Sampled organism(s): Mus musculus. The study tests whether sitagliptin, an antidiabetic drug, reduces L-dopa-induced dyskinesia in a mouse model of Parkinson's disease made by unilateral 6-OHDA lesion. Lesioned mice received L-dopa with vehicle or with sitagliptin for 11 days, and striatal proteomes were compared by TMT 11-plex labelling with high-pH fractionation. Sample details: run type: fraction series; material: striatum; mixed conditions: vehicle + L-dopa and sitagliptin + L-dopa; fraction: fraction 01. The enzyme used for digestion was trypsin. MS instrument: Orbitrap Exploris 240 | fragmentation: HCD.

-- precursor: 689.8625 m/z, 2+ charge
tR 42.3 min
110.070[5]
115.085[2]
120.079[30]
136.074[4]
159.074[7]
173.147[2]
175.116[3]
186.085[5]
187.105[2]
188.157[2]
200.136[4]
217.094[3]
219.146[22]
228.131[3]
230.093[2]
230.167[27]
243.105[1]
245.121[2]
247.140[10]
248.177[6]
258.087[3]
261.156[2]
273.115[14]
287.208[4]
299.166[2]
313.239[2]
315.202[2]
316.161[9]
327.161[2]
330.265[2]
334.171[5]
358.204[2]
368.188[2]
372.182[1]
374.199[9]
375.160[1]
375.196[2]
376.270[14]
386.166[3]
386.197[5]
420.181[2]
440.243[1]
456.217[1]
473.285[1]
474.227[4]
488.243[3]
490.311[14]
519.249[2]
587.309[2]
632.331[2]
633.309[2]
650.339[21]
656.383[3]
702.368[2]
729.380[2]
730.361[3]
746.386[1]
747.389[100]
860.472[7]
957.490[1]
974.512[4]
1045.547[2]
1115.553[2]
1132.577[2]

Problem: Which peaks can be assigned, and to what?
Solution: 376.270: y1 +K(tmt) | 490.311: y2 +N | 650.339: y3 +C(cam) | 747.389: y4 +P | 860.472: y5 +L | 974.512: y6 +N | 1045.547: y7 +A | 1132.577: y8 +S | 247.140: b2 +FV | 334.171: b3 +S | 519.249: b5 +AN | 632.331: b6 +L | 729.380: b7 +P | 473.285: y2-NH3 | 633.309: y3-NH3 | 730.361: y4-NH3 | 957.490: y6-NH3 | 1115.553: y8-NH3 | 316.161: b3-H2O | 219.146: a2 | 159.074: int. SA | 186.085: int. AN | 187.105: int. VS | 200.136: int. NL-CO | 228.131: int. NL | 230.093: int. PC(cam)-CO | 258.087: int. PC(cam) | 273.115: int. SAN | 299.166: int. ANL | 372.182: int. VSAN | 386.197: int. SANL | 120.079: imm. F | 230.167: intact tag

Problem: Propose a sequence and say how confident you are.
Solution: FVSANLPC(cam)NK(tmt) (confidence 0.99)